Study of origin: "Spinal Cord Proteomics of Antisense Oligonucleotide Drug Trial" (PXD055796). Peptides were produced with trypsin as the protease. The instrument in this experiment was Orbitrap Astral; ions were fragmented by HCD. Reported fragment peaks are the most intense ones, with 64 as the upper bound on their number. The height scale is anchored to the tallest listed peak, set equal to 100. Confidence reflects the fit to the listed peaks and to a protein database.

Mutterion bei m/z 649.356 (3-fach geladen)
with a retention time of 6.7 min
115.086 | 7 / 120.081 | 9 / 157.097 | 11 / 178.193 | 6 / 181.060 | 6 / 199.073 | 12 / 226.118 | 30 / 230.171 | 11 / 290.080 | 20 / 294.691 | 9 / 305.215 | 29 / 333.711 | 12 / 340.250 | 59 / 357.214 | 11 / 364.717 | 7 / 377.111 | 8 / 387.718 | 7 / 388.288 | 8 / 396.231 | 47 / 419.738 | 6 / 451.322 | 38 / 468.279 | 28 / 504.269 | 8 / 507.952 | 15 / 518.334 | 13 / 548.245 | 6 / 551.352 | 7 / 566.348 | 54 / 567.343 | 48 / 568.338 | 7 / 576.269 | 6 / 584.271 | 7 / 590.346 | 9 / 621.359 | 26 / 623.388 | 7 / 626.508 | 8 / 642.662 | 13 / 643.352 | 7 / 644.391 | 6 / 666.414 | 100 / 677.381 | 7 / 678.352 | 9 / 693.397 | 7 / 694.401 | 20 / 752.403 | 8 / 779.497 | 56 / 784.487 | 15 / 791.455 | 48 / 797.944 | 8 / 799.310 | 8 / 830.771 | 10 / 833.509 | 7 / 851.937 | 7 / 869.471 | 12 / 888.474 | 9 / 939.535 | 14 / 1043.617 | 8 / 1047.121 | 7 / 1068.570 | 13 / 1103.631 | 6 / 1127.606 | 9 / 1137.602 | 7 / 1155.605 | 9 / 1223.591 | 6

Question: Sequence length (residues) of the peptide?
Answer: Residue count: 11.

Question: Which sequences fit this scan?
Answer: [+304.2071]-YVVLC[+57.0215]ESPQDK[+304.2071] (prob. 0.99)

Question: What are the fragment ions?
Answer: 451.322 is y1 | 566.348 is y2 | 694.401 is y3 | 791.455 is y4 | 396.231 is y4++ | 504.269 is y6++ | 468.279 is b1 | 567.343 is b2 | 666.414 is b3 | 779.497 is b4 | 939.535 is b5 | 1068.570 is b6 | 1155.605 is b7 | 677.381 is y3-NH3 | 387.718 is y4-NH3++ | 1137.602 is b7-H2O | 1127.606 is a7 | 643.352 is precursor-H2O+++ | 226.118 is int(PQ) | 290.080 is int(C[+57.0215]E) | 377.111 is int(C[+57.0215]ES) | 305.215 is whole tag

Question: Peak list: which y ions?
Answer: y1, y2, y3, y4 and y6.

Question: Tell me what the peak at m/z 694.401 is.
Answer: Identity of m/z 694.401: y3 - the last 3 residues (QDK), charge 1+.